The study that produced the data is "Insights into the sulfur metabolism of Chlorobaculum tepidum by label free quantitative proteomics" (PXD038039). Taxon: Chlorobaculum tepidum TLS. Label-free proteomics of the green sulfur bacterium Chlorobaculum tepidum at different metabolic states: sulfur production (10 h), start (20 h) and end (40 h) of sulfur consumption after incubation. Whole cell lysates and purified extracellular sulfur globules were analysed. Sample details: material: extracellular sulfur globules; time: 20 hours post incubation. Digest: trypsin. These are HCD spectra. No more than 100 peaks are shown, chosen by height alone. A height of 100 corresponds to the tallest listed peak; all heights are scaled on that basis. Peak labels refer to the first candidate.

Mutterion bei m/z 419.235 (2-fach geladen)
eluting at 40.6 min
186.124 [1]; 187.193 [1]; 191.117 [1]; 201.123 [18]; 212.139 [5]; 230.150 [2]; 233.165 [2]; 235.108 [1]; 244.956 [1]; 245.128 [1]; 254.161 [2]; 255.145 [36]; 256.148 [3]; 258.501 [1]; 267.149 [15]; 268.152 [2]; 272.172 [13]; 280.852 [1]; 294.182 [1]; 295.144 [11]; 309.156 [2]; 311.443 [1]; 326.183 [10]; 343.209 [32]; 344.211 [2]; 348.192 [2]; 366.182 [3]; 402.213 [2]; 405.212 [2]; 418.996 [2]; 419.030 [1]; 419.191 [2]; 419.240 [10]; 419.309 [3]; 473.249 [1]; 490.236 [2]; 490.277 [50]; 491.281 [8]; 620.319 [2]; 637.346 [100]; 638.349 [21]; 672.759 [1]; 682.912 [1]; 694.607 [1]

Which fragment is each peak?
y2 (272.172), y3 (343.209), y4 (490.277), y5 (637.346), b2 (201.123), b3 (348.192), y2-H2O (254.161), y2-NH3 (255.145), y3-NH3 (326.183), y4-NH3 (473.249), y5-NH3 (620.319), int(FF-CO) (267.149), int(FF) (295.144), int(FFA) (366.182), y2-NH3 M+1 (256.148), int(FF-CO) M+1 (268.152), y3 M+1 (344.211), y4 M+1 (491.281), y5 M+1 (638.349)

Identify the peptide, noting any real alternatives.
SIFFAPR (confidence 0.99)

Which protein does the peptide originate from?
SbsA Ig-like domain-containing protein (CT2013, Q8KAY5), residues 73 to 79.

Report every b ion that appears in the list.
b2 and b3.

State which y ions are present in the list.
y2, y3, y4 and y5.

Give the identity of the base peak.
The ion y5 gives the peak at m/z 637.346; it corresponds to the last 5 residues (FFAPR), charge 1+.